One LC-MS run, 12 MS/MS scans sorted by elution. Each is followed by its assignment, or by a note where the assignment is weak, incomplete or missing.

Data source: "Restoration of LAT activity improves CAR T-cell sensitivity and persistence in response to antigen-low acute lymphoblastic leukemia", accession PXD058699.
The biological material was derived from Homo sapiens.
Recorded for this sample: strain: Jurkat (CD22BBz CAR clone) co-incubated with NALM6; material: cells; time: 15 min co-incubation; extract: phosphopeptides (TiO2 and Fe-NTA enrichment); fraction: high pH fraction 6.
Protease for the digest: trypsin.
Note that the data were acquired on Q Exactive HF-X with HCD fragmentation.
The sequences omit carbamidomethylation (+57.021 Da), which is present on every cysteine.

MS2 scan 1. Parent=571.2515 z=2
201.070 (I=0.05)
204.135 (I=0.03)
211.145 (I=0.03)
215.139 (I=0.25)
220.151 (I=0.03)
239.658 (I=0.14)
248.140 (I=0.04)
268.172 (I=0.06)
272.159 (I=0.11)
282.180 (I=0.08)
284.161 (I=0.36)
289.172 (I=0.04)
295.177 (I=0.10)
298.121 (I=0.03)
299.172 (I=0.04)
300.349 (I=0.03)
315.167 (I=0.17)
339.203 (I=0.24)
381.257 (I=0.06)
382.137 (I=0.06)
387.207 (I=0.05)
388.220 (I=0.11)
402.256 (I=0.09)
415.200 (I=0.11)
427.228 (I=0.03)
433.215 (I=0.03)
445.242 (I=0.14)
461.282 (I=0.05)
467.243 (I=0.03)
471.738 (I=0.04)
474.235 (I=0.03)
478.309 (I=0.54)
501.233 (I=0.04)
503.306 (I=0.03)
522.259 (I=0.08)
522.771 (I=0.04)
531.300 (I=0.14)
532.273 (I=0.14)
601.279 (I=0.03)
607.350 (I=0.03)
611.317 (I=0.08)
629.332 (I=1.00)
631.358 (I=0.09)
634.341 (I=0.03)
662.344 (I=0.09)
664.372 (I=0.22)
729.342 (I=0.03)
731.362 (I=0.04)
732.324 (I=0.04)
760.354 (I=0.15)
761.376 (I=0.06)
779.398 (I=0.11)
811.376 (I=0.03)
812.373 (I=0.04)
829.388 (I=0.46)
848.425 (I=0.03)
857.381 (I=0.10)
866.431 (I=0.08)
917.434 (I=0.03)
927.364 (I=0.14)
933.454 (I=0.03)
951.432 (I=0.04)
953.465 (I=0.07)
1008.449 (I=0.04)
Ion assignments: 204.135 (y2+ +GK); 388.220 (y4+ +PS); 445.242 (y5+ +G); 532.273 (y6+ +S); 629.332 (y7+ +P); 315.167 (y7++); 927.364 (y9+ +S(+79.97)M); 215.139 (b2+ +TL); 382.137 (b3+ +S(+79.97)); 427.228 (y5-H2O+); 611.317 (y7-H2O+); 829.388 (y9-H3PO4+); 471.738 (y10-H3PO4++); 284.161 (b3-H3PO4+); 415.200 (b4-H3PO4+); 522.259 (precursor-H3PO4++)
Top hit: TLS(+79.97)MPSGPSGK
Match probability: 99%
Theoretical neutral mass: 1140.4886 Da
Precursor error: -0.2 ppm
Cleavages seen: 7 of 10
Taxon: Homo sapiens
Precursor neutral mass: 1140.488 Da

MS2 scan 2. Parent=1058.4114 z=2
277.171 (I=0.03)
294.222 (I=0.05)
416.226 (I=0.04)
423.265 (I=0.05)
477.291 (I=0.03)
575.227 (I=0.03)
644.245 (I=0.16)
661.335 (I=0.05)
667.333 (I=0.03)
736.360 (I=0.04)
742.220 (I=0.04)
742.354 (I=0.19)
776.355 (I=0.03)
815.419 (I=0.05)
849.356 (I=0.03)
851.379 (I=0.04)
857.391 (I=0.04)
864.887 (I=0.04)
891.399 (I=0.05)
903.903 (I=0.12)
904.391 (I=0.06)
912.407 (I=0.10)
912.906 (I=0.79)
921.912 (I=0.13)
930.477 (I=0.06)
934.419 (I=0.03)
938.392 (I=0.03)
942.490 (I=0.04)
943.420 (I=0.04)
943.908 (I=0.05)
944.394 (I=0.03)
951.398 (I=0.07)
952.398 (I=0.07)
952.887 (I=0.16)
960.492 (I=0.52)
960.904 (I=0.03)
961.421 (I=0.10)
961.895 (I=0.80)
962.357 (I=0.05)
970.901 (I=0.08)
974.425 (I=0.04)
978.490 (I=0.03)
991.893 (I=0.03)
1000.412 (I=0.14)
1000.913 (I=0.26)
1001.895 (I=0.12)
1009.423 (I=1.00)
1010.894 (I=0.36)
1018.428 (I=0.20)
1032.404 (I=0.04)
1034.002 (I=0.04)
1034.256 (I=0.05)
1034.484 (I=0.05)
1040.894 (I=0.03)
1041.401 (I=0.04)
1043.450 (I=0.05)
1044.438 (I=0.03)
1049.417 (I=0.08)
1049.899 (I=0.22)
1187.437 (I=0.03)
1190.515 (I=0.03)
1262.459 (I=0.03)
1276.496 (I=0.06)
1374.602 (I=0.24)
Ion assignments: 416.226 (y4+); 742.354 (y6+ +YY); 1043.450 (y9+ +GED); 1190.515 (y10+ +F); 1374.602 (y12+ +PS); 849.356 (y14++ +RS(+79.97)); 575.227 (b4+); 742.220 (b5+ +S(+79.97)); 864.887 (y15-H3PO4++); 644.245 (b5-H3PO4+); 1276.496 (b11-H3PO4+); 962.357 (b16-H2O++); 1009.423 (precursor-H3PO4++); 1049.417 (precursor-H2O++); 1049.899 (precursor-NH3++)
Top hit: CEERS(+79.97)PSFGEDYYGPSR
Match probability: 99%
Theoretical neutral mass: 2114.8041 Da
Precursor error: +2.0 ppm
Cleavages seen: 7 of 16
Taxon: Homo sapiens
Precursor neutral mass: 2114.808 Da

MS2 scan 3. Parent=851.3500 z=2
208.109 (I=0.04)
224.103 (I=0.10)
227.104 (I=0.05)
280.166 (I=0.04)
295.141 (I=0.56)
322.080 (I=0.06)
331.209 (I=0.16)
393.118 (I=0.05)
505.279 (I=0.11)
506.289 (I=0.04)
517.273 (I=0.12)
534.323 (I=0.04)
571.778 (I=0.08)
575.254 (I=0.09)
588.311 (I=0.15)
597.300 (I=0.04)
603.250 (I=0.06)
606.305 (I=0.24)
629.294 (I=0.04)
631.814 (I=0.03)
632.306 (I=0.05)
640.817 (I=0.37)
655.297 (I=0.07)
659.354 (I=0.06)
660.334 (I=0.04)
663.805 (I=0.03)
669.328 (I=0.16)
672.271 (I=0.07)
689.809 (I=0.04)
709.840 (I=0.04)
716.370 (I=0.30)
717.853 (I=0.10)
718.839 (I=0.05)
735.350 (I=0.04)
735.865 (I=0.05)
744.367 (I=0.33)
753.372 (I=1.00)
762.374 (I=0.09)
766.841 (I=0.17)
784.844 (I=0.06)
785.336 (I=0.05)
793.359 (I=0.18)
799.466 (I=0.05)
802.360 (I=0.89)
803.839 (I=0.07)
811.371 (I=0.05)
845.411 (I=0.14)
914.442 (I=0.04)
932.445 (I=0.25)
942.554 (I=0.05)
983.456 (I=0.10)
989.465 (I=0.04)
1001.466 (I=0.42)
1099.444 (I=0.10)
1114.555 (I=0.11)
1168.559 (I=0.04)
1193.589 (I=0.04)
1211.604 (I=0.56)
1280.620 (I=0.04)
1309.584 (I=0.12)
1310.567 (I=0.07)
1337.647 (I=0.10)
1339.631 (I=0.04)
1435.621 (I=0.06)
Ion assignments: 331.209 (y3+ +GVR); 517.273 (y5+ +GE); 588.311 (y6+ +A); 659.354 (y7+ +A); 716.370 (y8+ +G); 845.411 (y9+ +E); 932.445 (y10+ +S); 1099.444 (y11+ +S(+79.97)); 1309.584 (y13+ +PL); 655.297 (y13++); 393.118 (b4+); 603.250 (b6+ +PL); 914.442 (y10-H2O+); 1001.466 (y11-H3PO4+); 1114.555 (y12-H3PO4+); 1211.604 (y13-H3PO4+); 606.305 (y13-H3PO4++); 689.809 (y14-H3PO4++); 1435.621 (y15-H3PO4+); 766.841 (y16-H3PO4++); 208.109 (b3-H2O+); 295.141 (b4-H3PO4+); 505.279 (b6-H3PO4+); 672.271 (b7-H3PO4+); 802.360 (precursor-H3PO4++); 322.080 (int PGS(+79.97))
Top hit: APGS(+79.97)PLS(+79.97)SEGAAGEGVR
Match probability: 98%
Theoretical neutral mass: 1700.6808 Da
Precursor error: +2.7 ppm
Cleavages seen: 9 of 16
Taxon: Homo sapiens
Precursor neutral mass: 1700.685 Da

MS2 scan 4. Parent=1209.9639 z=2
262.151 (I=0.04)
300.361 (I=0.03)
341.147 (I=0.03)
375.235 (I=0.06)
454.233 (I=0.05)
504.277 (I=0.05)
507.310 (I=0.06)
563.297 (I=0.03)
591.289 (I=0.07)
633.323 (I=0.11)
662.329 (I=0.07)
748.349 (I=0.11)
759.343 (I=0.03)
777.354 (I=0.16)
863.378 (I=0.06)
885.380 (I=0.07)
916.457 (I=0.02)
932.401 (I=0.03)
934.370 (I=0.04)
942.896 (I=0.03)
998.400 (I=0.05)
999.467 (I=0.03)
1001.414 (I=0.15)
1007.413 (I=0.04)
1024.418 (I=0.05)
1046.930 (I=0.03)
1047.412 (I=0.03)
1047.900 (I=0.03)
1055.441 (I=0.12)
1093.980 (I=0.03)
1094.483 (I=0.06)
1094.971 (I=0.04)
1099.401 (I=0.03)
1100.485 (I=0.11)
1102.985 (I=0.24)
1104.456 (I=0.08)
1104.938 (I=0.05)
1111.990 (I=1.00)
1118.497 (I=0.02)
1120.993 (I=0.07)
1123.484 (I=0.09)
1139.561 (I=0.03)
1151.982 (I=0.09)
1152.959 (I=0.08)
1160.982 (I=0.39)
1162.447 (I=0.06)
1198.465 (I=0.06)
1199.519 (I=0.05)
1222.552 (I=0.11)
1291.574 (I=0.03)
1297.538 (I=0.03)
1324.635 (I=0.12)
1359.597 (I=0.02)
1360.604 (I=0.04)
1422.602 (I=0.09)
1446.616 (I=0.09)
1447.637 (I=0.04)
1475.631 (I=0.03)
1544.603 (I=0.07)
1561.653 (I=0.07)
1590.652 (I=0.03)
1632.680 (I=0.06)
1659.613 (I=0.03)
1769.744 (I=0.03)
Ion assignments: 262.151 (y2+ +SR); 375.235 (y3+ +L); 504.277 (y4+ +E); 633.323 (y5+ +E); 748.349 (y6+ +D); 863.378 (y7+ +D); 454.233 (b4+); 591.289 (b5+ +H); 662.329 (b6+ +A); 777.354 (b7+ +D); 1024.418 (b9+ +SC); 1123.484 (b10+ +V); 1222.552 (b11+ +V); 932.401 (y8-H3PO4+); 1099.401 (y9-H3PO4+); 1198.465 (y10-H3PO4+); 1297.538 (y11-H3PO4+); 1544.603 (y13-H3PO4+); 1659.613 (y14-H3PO4+); 934.370 (y16-H3PO4++); 759.343 (b7-H2O+); 1291.574 (b12-H3PO4+); 563.297 (a5+); 1160.982 (precursor-H3PO4++); 341.147 (int PQD)
Top hit: LPQDHADSCVVS(+79.97)S(+79.97)DDEELSR
Match probability: 99%
Theoretical neutral mass: 2417.9084 Da
Precursor error: +2.0 ppm
Cleavages seen: 13 of 19
Taxon: Homo sapiens
Precursor neutral mass: 2417.913 Da

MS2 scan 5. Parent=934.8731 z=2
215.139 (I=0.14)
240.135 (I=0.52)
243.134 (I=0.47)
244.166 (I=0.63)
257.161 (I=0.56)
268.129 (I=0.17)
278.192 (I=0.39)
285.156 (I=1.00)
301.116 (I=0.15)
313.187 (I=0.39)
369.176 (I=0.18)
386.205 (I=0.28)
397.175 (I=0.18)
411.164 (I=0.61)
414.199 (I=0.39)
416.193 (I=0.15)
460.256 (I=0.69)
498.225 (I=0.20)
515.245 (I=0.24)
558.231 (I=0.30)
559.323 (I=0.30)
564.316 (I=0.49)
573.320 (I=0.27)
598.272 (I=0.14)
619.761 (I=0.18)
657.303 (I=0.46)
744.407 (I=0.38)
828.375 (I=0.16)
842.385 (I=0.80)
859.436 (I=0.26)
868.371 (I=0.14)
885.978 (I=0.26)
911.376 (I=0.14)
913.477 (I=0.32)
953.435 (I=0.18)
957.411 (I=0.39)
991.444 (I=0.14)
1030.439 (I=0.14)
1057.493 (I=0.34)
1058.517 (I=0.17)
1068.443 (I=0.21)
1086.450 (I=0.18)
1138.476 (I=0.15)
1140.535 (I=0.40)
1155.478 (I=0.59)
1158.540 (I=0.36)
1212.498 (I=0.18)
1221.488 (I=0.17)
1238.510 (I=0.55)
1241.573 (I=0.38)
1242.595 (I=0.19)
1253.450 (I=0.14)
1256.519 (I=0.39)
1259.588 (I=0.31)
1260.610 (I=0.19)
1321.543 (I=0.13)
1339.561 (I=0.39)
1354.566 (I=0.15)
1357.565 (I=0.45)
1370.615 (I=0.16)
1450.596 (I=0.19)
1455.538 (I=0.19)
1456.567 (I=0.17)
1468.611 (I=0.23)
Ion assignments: 244.166 (y2+ +PK); 411.164 (y3+ +S(+79.97)); 558.231 (y4+ +F); 657.303 (y5+ +V); 842.385 (y7+ +GQ); 957.411 (y8+ +D); 1086.450 (y9+ +E); 1253.450 (y10+ +S(+79.97)); 1455.538 (y12+ +TT); 285.156 (b3+ +GNI); 414.199 (b4+ +E); 515.245 (b5+ +T); 313.187 (y3-H3PO4+); 460.256 (y4-H3PO4+); 559.323 (y5-H3PO4+); 744.407 (y7-H3PO4+); 859.436 (y8-H3PO4+); 1068.443 (y9-H2O+); 1155.478 (y10-H3PO4+); 1256.519 (y11-H3PO4+); 1357.565 (y12-H3PO4+); 268.129 (b3-NH3+); 397.175 (b4-NH3+); 498.225 (b5-NH3+); 257.161 (a3+); 386.205 (a4+); 215.139 (int IE-CO); 243.134 (int IE); 301.116 (int DGQ)
Top hit: GNIETTS(+79.97)EDGQVFS(+79.97)PK
Match probability: 98%
Theoretical neutral mass: 1867.7278 Da
Precursor error: +2.0 ppm
Cleavages seen: 11 of 15
Taxon: Homo sapiens
Precursor neutral mass: 1867.732 Da

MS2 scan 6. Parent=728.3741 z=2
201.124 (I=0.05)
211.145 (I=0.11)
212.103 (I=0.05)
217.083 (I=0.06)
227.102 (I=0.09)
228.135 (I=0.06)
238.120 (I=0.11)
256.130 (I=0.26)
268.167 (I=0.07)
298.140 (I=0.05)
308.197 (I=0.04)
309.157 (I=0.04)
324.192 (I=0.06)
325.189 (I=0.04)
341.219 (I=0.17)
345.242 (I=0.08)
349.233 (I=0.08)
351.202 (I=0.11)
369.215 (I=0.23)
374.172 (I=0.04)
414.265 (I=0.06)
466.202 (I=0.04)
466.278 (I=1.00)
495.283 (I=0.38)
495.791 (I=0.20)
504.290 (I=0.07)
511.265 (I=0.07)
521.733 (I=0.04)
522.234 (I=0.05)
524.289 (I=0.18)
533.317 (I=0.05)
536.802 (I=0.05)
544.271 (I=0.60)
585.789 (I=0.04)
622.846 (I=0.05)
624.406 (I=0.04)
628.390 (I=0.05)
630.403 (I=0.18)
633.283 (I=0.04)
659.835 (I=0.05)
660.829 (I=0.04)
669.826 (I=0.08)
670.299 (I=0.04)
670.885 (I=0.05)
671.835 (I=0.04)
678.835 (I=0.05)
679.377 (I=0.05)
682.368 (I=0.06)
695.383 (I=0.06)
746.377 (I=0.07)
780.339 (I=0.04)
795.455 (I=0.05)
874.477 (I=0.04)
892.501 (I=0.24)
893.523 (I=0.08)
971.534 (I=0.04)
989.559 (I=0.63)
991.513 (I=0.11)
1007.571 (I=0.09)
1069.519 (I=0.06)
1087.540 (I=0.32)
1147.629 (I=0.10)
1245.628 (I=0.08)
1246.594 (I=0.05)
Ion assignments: 466.278 (y4+); 633.283 (y5+ +S(+79.97)); 780.339 (y6+ +F); 544.271 (y9++ +PPL); 671.835 (y12++ +PGT); 211.145 (b2+ +LP); 268.167 (b3+ +G); 369.215 (b4+ +T); 1087.540 (b10+); 682.368 (y6-H3PO4+); 795.455 (y7-H3PO4+); 495.283 (y9-H3PO4++); 585.789 (y10-H2O++); 1147.629 (y11-H3PO4+); 622.846 (y12-H3PO4++); 351.202 (b4-H2O+); 892.501 (b9-H3PO4+); 989.559 (b10-H3PO4+); 1069.519 (b10-H2O+); 341.219 (a4+); 238.120 (int PGT-H2O); 256.130 (int PGT); 308.197 (int PPL)
Top hit: LPGTPPLFS(+79.97)PPPR
Match probability: 99%
Theoretical neutral mass: 1454.7323 Da
Precursor error: +0.9 ppm
Cleavages seen: 8 of 12
Taxon: Homo sapiens
Precursor neutral mass: 1454.734 Da

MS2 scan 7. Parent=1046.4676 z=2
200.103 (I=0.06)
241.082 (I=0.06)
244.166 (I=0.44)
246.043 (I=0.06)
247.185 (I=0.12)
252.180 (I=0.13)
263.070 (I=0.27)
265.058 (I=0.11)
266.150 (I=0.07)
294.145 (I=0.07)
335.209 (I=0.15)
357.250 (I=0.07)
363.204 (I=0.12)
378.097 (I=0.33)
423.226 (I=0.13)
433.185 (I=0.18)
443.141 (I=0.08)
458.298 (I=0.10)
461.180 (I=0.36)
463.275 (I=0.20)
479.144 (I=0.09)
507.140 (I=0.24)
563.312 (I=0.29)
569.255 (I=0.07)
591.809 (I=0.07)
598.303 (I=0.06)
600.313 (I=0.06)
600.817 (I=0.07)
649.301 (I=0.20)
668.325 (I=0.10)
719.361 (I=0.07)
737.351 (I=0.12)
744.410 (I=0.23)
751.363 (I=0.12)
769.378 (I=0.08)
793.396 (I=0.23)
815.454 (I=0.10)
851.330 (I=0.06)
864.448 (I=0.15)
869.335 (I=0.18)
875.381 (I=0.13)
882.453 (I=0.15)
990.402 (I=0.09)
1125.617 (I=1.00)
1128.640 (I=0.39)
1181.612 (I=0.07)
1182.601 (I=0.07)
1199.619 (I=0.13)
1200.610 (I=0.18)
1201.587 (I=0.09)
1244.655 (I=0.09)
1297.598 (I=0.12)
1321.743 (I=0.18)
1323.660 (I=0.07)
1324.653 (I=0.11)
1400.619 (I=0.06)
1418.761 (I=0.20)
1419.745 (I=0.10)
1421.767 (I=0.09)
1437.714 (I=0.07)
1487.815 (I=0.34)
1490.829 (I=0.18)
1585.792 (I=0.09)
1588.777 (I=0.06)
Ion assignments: 244.166 (y2+ +PK); 357.250 (y3+ +L); 458.298 (y4+ +T); 815.454 (y7+ +EEV); 1125.617 (y10+ +PNV); 563.312 (y10++); 1321.743 (y12+ +PV); 1585.792 (y14+ +PS(+79.97)); 793.396 (y14++); 263.070 (b2+ +DM(+15.99)); 378.097 (b3+ +D); 507.140 (b4+ +E); 1487.815 (y14-H3PO4+); 744.410 (y14-H3PO4++); 443.141 (b4-CH4SO+); 869.335 (b8-H3PO4+); 479.144 (a4+); 265.058 (int PS(+79.97)); 461.180 (int PS(+79.97)PV); 569.255 (int PNVEE); 668.325 (int PNVEEV)
Top hit: DM(+15.99)DEPS(+79.97)PVPNVEEVTLPK
Match probability: 99%
Theoretical neutral mass: 2090.9119 Da
Precursor error: +4.2 ppm
Cleavages seen: 9 of 17
Taxon: Homo sapiens
Precursor neutral mass: 2090.921 Da

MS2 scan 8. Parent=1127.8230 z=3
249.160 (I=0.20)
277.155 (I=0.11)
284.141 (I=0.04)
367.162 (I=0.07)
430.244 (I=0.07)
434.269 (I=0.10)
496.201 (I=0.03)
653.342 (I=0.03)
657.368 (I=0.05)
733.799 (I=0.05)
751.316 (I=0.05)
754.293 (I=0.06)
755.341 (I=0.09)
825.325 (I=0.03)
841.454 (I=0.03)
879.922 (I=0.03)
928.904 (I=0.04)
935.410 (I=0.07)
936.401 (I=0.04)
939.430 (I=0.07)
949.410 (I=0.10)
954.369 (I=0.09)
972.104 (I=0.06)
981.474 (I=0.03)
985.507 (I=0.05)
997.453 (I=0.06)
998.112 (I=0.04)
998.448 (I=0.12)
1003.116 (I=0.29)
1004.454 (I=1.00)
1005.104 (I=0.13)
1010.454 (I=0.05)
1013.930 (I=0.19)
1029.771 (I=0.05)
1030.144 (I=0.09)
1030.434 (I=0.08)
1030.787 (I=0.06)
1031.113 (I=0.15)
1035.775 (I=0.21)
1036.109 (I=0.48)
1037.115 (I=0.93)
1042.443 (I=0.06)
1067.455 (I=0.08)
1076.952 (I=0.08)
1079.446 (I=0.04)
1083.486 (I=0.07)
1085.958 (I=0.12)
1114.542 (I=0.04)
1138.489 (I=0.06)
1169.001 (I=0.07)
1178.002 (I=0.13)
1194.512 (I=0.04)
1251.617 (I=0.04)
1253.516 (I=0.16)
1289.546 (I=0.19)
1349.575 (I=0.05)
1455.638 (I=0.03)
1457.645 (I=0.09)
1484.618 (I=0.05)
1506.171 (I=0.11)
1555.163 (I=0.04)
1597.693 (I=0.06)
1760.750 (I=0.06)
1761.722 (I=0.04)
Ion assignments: 430.244 (y3+ +PWK); 751.316 (y6+ +PGS(+79.97)); 935.410 (y8+ +PS); 1079.446 (y10+ +GS); 1035.775 (y29+++); 277.155 (b2+ +LY); 1030.434 (b9+); 1760.750 (b17+); 653.342 (y6-H3PO4+); 367.162 (y6-H2O++); 981.474 (y10-H3PO4+); 1067.455 (y20-H2O++); 1455.638 (y28-H3PO4++); 249.160 (a2+); 1036.109 (y29+++ iso1)
Top hit: LYPPGDEEEAELADSSGLYHEGSPSPGS(+79.97)PWK
Match probability: 90%
Theoretical neutral mass: 3380.4398 Da
Precursor error: +2.2 ppm
Cleavages seen: 7 of 30
Taxon: Homo sapiens
Precursor neutral mass: 3380.447 Da

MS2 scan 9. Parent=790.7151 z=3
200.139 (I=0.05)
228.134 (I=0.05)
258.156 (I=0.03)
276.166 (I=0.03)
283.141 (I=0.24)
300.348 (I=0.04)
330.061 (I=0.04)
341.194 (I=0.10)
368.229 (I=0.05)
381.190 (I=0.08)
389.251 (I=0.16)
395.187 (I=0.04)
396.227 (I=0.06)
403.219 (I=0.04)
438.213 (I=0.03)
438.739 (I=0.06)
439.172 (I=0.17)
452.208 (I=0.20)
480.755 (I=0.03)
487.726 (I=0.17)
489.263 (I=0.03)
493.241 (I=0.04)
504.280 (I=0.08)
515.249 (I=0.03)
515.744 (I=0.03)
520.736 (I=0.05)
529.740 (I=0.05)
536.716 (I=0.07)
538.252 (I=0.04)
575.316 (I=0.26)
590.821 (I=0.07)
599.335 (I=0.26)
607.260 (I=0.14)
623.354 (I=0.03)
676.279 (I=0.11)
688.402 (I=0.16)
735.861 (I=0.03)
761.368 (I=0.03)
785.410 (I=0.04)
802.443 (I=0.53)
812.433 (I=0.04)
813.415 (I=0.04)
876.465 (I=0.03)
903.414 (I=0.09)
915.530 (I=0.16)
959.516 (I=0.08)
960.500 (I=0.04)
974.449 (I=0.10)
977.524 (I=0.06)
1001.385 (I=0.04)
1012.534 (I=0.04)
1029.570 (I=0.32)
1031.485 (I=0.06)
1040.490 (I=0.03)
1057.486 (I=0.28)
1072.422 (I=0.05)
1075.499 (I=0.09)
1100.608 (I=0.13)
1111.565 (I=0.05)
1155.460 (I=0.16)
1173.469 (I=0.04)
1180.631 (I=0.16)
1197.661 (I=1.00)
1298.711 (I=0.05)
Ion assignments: 276.166 (y2+ +TR); 389.251 (y3+ +L); 504.280 (y4+ +D); 575.316 (y5+ +A); 688.402 (y6+ +L); 802.443 (y7+ +N); 915.530 (y8+ +I); 1029.570 (y9+ +N); 1100.608 (y10+ +A); 1197.661 (y11+ +P); 599.335 (y11++); 1298.711 (y12+ +T); 258.156 (b2+ +TR); 439.172 (b3+ +T(+79.97)); 607.260 (b5+ +PA); 1001.385 (b8+ +S(+79.97)IN); 1072.422 (b9+ +A); 536.716 (b9++); 1173.469 (b10+ +T); 785.410 (y7-NH3+); 1012.534 (y9-NH3+); 1180.631 (y11-NH3+); 590.821 (y11-NH3++); 341.194 (b3-H3PO4+); 676.279 (b6-H3PO4+); 395.187 (b7-H3PO4++); 903.414 (b8-H3PO4+); 452.208 (b8-H3PO4++); 974.449 (b9-H3PO4+); 487.726 (b9-H3PO4++); 1075.499 (b10-H3PO4+); 1155.460 (b10-H2O+); 538.252 (b10-H3PO4++); 735.861 (b14-H3PO4++); 200.139 (int IN-CO); 228.134 (int IN); 283.141 (int PAN); 396.227 (int PANI); 623.354 (int PANINL)
Top hit: TRT(+79.97)PAS(+79.97)INATPANINLADLTR
Match probability: 95%
Theoretical neutral mass: 2369.1142 Da
Precursor error: +3.9 ppm
Cleavages seen: 15 of 20
Taxon: Homo sapiens
Precursor neutral mass: 2369.123 Da

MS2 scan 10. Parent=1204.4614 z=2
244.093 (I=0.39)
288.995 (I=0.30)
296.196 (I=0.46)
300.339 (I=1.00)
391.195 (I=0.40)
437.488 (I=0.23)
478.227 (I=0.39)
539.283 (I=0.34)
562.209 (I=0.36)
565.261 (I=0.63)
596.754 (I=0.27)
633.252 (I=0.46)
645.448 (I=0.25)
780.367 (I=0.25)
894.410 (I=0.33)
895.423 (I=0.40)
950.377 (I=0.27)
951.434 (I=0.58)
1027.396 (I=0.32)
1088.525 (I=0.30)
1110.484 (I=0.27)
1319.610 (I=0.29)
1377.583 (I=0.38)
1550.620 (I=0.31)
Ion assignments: 391.195 (y3+ +SER); 478.227 (y4+ +S); 565.261 (y5+ +S); 894.410 (y8+ +DTL); 1110.484 (y10+ +SE); 296.196 (b3-H2O+)
Top hit: LSLFSDGDS(+79.97)S(+79.97)ESEDTLSSSER
Match probability: 25%
Not ruled out: LSLFS(+79.97)DGDSS(+79.97)ESEDTLSSSER (confidence 15%); LSLFS(+79.97)DGDS(+79.97)SESEDTLSSSER (confidence 15%); LS(+79.97)LFSDGDSS(+79.97)ESEDTLSSSER (confidence 10%); anything else (confidence 35%)
Precursor neutral mass: 2406.908 Da

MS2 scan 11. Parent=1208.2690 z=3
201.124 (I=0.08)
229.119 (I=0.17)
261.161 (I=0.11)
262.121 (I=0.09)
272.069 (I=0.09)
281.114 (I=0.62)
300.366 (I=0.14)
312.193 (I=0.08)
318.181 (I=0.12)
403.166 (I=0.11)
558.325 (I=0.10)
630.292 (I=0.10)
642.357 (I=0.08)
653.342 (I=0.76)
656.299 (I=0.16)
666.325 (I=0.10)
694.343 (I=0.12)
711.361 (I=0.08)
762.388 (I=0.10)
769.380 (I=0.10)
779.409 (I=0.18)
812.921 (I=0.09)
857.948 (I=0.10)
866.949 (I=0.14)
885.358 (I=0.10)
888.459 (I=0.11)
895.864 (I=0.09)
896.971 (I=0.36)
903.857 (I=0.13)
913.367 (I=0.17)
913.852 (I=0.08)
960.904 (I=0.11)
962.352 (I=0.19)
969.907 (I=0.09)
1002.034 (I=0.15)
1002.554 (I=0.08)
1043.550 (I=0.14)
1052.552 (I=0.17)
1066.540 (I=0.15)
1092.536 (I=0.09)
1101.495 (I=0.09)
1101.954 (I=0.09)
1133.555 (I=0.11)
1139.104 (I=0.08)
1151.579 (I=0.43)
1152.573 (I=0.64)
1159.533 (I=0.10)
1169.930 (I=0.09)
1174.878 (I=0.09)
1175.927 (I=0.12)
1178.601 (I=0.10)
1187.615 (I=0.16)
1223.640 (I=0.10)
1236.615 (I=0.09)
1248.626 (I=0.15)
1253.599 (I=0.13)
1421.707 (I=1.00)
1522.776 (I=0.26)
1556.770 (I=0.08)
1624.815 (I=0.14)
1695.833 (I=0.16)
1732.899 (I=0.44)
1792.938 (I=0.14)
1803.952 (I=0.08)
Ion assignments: 653.342 (y5+); 1152.573 (y10+); 1253.599 (y11+ +T); 1421.707 (y13+ +PA); 711.361 (y13++); 1522.776 (y14+ +T); 1732.899 (y16+ +PL); 866.949 (y16++); 1803.952 (y17+ +A); 1236.615 (y23++); 666.325 (b6+); 779.409 (b7+ +I); 1151.579 (b10+ +KDE); 1248.626 (b11+ +P); 857.948 (y16-H2O++); 1139.104 (y22-H3PO4++); 1187.615 (y23-H3PO4++); 762.388 (b7-NH3+); 1133.555 (b10-H2O+); 1624.815 (b15-H3PO4+); 812.921 (b15-H3PO4++); 1792.938 (b17-H3PO4+); 896.971 (b17-H3PO4++); 1002.034 (b19-H3PO4++); 1052.552 (b20-H3PO4++); 1092.536 (b20-H2O++); 201.124 (int SL); 229.119 (int LD); 312.193 (int PLT)
Top hit: ESQLAHIKDEPPPLS(+79.97)PAPLTPATPSSLDPFFSR
Match probability: 90%
Theoretical neutral mass: 3621.7756 Da
Precursor error: +2.6 ppm
Cleavages seen: 11 of 32
Taxon: Homo sapiens
Precursor neutral mass: 3621.785 Da

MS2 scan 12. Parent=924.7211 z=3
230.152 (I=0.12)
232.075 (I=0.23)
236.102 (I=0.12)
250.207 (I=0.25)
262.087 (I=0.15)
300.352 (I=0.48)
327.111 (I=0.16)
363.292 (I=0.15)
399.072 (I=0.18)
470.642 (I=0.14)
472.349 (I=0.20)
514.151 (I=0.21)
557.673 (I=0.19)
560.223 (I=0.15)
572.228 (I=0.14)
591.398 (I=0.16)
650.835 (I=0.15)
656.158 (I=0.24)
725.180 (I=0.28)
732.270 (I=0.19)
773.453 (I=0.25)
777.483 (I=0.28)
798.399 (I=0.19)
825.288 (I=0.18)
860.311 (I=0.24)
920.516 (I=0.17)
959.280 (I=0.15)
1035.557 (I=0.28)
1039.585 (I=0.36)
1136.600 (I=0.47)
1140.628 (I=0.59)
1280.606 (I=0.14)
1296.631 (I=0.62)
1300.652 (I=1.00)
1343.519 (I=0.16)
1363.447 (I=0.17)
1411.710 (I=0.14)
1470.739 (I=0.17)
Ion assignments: 472.349 (y4+); 773.453 (y6+ +WD); 920.516 (y7+ +F); 1035.557 (y8+ +D); 1136.600 (y9+ +T); 1296.631 (y10+ +C); 232.075 (b2+ +AC); 399.072 (b3+ +S(+79.97)); 656.158 (b5+ +PC); 1363.447 (b13+); 725.180 (b6-H2O+); 860.311 (b8-H3PO4+)
Top hit: ACS(+79.97)PCSSQSSSSGICTDFWDLLVK
Match probability: 85%
Not ruled out: anything else (confidence 15%)
Theoretical neutral mass: 2771.1278 Da
Precursor error: +4.9 ppm
Cleavages seen: 10 of 23
Taxon: Homo sapiens
Precursor neutral mass: 2771.141 Da